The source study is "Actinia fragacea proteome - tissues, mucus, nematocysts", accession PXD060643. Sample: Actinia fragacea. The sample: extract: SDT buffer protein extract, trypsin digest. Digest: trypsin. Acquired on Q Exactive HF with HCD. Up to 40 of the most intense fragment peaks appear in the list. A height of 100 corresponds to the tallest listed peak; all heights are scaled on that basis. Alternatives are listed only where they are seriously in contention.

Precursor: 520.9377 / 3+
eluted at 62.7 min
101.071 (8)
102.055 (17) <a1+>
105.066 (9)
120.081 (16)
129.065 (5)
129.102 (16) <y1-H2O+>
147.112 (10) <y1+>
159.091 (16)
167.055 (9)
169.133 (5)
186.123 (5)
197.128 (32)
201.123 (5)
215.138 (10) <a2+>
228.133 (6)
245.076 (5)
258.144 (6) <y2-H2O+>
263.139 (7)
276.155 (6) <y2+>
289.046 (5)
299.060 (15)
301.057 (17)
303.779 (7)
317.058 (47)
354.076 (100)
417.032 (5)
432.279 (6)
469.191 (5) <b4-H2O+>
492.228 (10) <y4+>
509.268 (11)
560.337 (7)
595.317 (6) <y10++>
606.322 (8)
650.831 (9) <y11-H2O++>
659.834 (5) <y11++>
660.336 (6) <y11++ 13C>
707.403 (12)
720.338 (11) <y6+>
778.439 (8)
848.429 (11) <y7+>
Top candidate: ELEDLIKDISEEK
Assignment confidence: 99%
PTMs: none
Formula: C67H113N15O27
Monoisotopic mass: 1559.7930 Da
Bond coverage: 7 of 12
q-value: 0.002
Stretches of unproven order: E1-L2, D4-I6, D8-I9, S10-E11